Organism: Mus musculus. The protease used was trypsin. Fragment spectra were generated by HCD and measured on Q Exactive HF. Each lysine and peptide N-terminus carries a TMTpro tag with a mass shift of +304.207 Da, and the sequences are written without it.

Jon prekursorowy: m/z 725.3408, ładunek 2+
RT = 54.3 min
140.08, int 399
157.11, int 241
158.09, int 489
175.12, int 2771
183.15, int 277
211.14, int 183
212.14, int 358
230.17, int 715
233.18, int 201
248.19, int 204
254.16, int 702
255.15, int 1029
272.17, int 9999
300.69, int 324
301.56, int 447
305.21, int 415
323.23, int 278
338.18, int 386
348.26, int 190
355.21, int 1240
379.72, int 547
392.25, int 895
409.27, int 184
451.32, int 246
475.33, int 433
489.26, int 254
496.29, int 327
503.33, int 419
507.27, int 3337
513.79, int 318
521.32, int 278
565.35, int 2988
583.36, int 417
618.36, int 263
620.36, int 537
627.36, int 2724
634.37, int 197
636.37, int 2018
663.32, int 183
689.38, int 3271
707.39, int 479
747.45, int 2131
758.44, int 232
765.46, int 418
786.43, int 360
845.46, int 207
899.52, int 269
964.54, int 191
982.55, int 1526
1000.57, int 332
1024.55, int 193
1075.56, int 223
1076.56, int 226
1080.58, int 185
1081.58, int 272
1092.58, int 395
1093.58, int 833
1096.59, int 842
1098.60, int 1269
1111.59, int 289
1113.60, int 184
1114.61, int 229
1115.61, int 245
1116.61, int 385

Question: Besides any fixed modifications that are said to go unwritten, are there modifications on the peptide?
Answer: Yes. Modification list: phosphorylation on S4 and phosphorylation on T7.

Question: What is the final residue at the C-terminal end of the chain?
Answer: Arginine, written R.

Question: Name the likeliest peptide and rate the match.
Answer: SDIS[+79.9663]PLT[+79.9663]PR
Confidence: 0.99

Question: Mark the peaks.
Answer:
y1+: 175.12
y2+: 272.17
y5+: 663.32
b1+: 392.25
b2+: 507.27
b3+: 620.36
y1-H2O+: 157.11
y1-NH3+: 158.09
y2-H2O+: 254.16
y2-NH3+: 255.15
y3-H3PO4+: 355.21
y5-H3PO4+: 565.35
b2-H2O+: 489.26
b4-H3PO4+: 689.38
b5-H3PO4+: 786.43
b6-H3PO4+: 899.52
PL-CO internal: 183.15
PL internal: 211.14
intact tag: 305.21

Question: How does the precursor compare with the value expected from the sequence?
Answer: Theoretical m/z 725.3392; mass error +2.2 ppm.

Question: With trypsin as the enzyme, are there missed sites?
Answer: There are none.